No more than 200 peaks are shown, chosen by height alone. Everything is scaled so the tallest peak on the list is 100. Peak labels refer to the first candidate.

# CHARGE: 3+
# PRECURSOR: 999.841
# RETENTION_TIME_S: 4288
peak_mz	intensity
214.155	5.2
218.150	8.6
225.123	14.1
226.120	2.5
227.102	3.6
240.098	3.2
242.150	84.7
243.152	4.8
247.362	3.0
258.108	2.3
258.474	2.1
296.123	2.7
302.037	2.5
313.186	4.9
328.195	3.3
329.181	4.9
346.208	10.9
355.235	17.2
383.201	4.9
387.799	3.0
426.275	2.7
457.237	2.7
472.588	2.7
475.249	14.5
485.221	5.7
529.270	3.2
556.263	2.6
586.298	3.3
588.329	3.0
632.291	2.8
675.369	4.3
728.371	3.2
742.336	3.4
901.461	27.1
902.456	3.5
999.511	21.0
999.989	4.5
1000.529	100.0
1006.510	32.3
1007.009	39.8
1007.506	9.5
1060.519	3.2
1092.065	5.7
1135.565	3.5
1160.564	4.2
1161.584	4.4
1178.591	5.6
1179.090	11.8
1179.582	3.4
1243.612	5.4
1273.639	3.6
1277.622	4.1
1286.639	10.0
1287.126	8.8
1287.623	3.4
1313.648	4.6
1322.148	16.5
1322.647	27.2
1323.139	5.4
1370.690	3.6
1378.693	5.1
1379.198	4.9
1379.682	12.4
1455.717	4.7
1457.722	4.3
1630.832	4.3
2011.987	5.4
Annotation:
y2 218.150
y3 346.208
y4 475.249
y5 588.329
y6 675.369
y8 901.461
y11 1160.564
y12 1273.639
y18 2011.987
y18(2+) 1006.510
y22(2+) 1178.591
y24(2+) 1286.639
y25(2+) 1322.148
y26(2+) 1378.693
b2 242.150
b3 355.235
b4 426.275
y3-H2O 328.195
y3-NH3 329.181
y4-H2O 457.237
y24-H2O(2+) 1277.622
y25-NH3(2+) 1313.648
b2-NH3 225.123
a2 214.155
int(PE) 227.102
int(EQ-H2O) 240.098
int(EQ) 258.108
int(QIA) 313.186
int(PER) 383.201
int(PESIE) 556.263
b2 iso1 243.152
y18(2+) iso1 1007.009
y18(2+) iso2 1007.506
y22(2+) iso1 1179.090
y22(2+) iso2 1179.582
y25(2+) iso1 1322.647
y25(2+) iso2 1323.139
y26(2+) iso1 1379.198
Best hit: IQIASESSGIPERPC(cam)VLTGTPESIEQAK
Match probability: 0.90
Elemental formula: C127H213N35O46S; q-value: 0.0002; Protein match: Far upstream element-binding protein 3 (FUBP3, Q96I24); Location: 111-138; Taxon: Homo sapiens

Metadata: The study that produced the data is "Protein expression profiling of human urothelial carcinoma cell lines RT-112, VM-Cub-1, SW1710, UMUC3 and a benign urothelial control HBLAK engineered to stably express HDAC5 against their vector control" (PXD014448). The analysed material came from Homo sapiens. Conditions of this sample: strain: VM-CUB-1; material: cultured cells; genotype: HDAC5 overexpression (lentiviral); health: urothelial carcinoma; medium: DMEM GlutaMAX with 10% fetal calf serum. Protease for the digest: trypsin. Fragmentation by HCD; spectra measured on Q Exactive.